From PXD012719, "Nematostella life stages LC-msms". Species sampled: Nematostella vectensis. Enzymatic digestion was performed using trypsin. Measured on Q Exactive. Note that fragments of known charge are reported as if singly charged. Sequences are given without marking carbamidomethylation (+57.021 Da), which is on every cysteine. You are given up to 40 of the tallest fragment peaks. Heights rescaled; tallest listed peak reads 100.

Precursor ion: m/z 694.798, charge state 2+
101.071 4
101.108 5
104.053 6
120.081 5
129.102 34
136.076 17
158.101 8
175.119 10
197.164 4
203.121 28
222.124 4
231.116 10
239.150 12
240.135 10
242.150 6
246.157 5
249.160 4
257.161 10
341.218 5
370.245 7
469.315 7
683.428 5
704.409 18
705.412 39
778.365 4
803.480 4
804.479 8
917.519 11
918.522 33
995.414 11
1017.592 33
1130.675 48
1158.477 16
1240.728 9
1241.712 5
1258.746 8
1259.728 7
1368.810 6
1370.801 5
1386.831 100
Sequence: MVYGCLEEEMK (prob. 90%)
Mods: only the fixed ones | Elemental formula: C58H93N13O20S3 | Monoisotopic mass: 1387.5822 Da | Bonds covered: 3 of 10 | Source protein: BolA-like protein 2 (NEMVEDRAFT_v1g237640, A7T105) | Protein's organism: Nematostella vectensis | Observed mass: 1387.581 Da
Peak assignments:
101.071 4 ?
101.108 5 imm K
104.053 6 imm M
120.081 5 ?
129.102 34 y1-18
136.076 17 imm Y
158.101 8 ?
175.119 10 ?
197.164 4 ?
203.121 28 a2
222.124 4 ?
231.116 10 b2
239.150 12 ?
240.135 10 ?
242.150 6 ?
246.157 5 ?
249.160 4 ?
257.161 10 ?
341.218 5 ?
370.245 7 ?
469.315 7 ?
683.428 5 ?
704.409 18 ?
705.412 39 ?
778.365 4 y6
803.480 4 ?
804.479 8 ?
917.519 11 ?
918.522 33 ?
995.414 11 y8
1017.592 33 ?
1130.675 48 ?
1158.477 16 y9
1240.728 9 ?
1241.712 5 ?
1258.746 8 ?
1259.728 7 ?
1368.810 6 ?
1370.801 5 ?
1386.831 100 ?